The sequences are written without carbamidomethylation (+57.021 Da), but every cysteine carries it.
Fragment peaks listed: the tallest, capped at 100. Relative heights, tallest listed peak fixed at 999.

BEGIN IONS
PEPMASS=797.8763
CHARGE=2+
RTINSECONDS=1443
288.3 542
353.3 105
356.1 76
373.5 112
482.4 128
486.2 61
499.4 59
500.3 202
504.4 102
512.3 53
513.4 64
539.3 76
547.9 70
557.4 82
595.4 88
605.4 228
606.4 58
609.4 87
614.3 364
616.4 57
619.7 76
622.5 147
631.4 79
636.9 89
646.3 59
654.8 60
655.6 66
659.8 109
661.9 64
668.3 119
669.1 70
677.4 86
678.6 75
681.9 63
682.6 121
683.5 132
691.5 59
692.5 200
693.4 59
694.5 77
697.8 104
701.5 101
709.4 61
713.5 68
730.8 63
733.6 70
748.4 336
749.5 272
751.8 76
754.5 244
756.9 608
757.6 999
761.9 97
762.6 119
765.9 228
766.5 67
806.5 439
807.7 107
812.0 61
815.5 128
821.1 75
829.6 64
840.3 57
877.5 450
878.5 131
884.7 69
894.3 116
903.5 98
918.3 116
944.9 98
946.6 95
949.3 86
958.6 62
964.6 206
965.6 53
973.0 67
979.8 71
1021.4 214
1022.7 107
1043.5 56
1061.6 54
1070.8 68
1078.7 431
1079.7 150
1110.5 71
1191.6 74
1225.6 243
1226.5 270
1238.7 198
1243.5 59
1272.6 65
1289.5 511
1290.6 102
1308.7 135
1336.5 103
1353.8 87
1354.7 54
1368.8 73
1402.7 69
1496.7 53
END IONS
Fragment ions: 288.3: y2, 353.3: b3-NH3, 499.4: b4-H2O, 500.3: b4-NH3, 504.4: y4, 557.4: b5-NH3, 605.4: y5, 606.4: y5 iso1, 614.3: b6-NH3, 631.4: b6, 677.4: y14(2+), 692.5: y6, 693.4: y6 iso1, 701.5: b7-NH3, 749.5: y7, 806.5: y8, 807.7: y8 iso1, 877.5: y9, 878.5: y9 iso1, 903.5: b10, 964.6: y10, 965.6: y10 iso1, 1061.6: y12-NH3, 1078.7: y12, 1079.7: y12 iso1, 1225.6: y13, 1353.8: y14, 1354.7: y14 iso1, 1402.7: b15-H2O
Best hit: QLQM(+15.99)GGSAGGSTTDIR - 99%
Modified residues: oxidation on M4 | Chemical formula: C62H107N21O26S | Precursor error: -2.3 ppm | Precursor neutral mass: 1593.738 Da | Residues whose order the peaks leave open: Q1-L2, T13-D14, I15-R16

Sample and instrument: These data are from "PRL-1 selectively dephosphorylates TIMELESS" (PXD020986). Species: Drosophila melanogaster. The sample: strain: S2; material: cells, immunoprecipitated gel band. The digest was prepared with trypsin. Acquisition: CID on LTQ Orbitrap Elite. Fragment tolerance: 0.5 m/z.